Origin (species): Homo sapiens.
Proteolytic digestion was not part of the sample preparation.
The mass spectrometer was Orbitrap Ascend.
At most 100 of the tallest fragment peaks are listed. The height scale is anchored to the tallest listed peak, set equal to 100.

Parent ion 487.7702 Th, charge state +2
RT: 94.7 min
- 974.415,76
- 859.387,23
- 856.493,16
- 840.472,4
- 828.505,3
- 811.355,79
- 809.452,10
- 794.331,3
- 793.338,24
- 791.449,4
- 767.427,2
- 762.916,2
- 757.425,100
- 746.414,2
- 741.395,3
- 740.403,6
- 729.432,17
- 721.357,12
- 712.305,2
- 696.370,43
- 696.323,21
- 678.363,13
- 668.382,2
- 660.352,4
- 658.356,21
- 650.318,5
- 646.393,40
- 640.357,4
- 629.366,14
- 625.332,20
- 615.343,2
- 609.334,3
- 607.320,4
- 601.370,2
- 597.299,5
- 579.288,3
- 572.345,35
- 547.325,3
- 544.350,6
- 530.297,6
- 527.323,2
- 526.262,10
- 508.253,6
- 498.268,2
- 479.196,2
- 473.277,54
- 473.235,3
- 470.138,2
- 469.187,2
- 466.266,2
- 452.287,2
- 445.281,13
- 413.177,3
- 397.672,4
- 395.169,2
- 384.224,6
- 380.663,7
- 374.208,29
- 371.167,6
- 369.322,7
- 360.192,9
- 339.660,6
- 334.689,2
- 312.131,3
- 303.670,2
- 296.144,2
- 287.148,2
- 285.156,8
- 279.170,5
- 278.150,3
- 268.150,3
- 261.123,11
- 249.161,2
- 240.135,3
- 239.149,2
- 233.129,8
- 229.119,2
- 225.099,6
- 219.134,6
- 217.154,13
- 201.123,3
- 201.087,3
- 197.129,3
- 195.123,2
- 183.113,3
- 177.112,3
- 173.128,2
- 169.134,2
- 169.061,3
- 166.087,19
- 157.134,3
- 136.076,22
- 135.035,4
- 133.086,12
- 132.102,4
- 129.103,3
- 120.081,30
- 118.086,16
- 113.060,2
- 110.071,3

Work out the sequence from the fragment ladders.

With m/z 487.7702 and charge 2+, the precursor has a neutral mass of 973.526 Da.

b ladder, read from the N-terminal end, beginning with a proton (1.007):
b2 225.099: +224.092 = a gap (could be H + S, in either order)
b3 312.131: +87.032 = S
b4 413.177: +101.046 = T
b5 526.262: +113.085 = L/I
b6 625.332: +99.070 = V
b7 696.370: +71.038 = A
b8 809.452: +113.082 = L/I
Between the last b ion and the whole peptide (MH+ - H2O): 147.07 = F

The steps fix {224.092}STLVALF, where a mass stands for residues that they leave open. Mass does not tell L from I, so L stands for either.

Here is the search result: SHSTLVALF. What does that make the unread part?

224.092 = SH (calculated 224.091)
Whole peptide: calculated 973.523 Da, measured 973.526.

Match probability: 0.99
Ion assignments:
- 110.071: immonium H
- 120.081: immonium F
- 166.087: y1+
- 225.099: b2+
- 279.170: y2+
- 312.131: b3+
- 395.169: b4-H2O+
- 413.177: b4+
- 498.268: a5+
- 508.253: b5-H2O+
- 526.262: b5+
- 607.320: b6-H2O+
- 625.332: b6+
- 678.363: b7-H2O+
- 696.370: b7+
- 791.449: b8-H2O+
- 809.452: b8+